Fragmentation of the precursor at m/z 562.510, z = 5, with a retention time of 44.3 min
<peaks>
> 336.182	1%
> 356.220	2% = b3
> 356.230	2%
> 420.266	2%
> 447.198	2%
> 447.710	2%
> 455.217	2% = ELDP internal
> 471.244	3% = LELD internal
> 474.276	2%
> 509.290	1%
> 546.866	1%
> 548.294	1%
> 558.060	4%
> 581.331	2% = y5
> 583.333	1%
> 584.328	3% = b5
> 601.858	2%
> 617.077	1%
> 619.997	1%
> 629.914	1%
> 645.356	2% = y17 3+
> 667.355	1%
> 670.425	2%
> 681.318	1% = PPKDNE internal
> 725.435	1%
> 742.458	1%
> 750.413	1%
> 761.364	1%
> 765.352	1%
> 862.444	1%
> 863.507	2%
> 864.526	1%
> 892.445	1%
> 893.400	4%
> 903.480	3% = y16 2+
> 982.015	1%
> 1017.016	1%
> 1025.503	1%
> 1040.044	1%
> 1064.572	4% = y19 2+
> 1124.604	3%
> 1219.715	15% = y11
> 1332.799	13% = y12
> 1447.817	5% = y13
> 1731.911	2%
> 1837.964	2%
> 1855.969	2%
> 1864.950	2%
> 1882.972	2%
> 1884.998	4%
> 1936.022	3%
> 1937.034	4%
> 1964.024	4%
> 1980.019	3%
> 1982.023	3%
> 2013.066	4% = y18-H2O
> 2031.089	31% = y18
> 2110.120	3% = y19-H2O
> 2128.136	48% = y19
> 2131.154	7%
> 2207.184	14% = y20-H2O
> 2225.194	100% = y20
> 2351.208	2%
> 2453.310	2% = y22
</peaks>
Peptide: LLELDPPPKDNEDLGTRKPVSFTVK (90%)
Mods: none
Calculated monoisotopic mass: 2807.5069 Da
Matched intensity: 74%
Cleavages seen: 10 of 24
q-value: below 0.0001
Measured neutral mass: 2807.514 Da

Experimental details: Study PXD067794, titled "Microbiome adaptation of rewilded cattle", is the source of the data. The sample under study is from Bos taurus. Microbial cells washed off faeces with tert-butanol/Tween buffer, bead-beaten in SDS lysis buffer, cleaned by SDS-PAGE, in-gel trypsin digestion; nano-LC-MS/MS on a timsTOF Pro. Sample conditions: material: feces; setting: rewilded free-ranging herd, forest and coastal foraging; extract: microbial cell protein, in-gel tryptic digest. The sample was digested using trypsin. Instrument = timsTOF Pro.